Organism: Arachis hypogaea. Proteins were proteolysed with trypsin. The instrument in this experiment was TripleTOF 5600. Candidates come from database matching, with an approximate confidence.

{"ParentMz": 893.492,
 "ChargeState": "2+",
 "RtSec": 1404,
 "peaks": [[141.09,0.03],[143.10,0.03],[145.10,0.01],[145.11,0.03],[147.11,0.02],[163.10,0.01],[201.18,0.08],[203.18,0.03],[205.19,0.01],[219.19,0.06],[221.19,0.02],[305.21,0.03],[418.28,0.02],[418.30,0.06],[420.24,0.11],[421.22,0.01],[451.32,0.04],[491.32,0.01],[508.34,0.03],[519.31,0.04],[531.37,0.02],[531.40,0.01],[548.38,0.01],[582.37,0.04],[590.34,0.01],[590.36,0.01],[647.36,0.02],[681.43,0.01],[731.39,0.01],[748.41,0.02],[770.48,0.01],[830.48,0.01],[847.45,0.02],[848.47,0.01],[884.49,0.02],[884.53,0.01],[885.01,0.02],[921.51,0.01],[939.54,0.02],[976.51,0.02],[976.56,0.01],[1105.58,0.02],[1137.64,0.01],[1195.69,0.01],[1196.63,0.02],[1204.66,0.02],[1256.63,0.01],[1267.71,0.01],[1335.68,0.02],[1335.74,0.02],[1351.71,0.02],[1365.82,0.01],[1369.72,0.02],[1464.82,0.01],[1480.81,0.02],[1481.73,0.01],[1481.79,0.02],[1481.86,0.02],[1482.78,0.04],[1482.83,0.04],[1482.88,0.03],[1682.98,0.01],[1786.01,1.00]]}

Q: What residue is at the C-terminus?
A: K, that is, lysine.

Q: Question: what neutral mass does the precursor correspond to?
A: By the relation M = (m/z − 1.00728) × 2, M is 1784.969 Da.

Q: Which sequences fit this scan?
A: [iTRAQ8plex]-DVAGTVEQ[Deamidated]VMK[iTRAQ8plex]
Reliability: 95%
Next best: none found

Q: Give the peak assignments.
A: 420.24 -> b1 | 451.32 -> y1 | 491.32 -> a2 | 519.31 -> b2 | 582.37 -> y2 | 590.34 -> b3 | 647.36 -> b4 | 681.43 -> y3 | 748.41 -> b5 | 884.49 -> precursor-H2O++ | 921.51 -> y5-H2O | 976.51 -> b7 | 1105.58 -> b8 | 1196.63 -> y8 | 1204.66 -> b9 | 1335.68 -> b10

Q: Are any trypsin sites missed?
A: None were missed.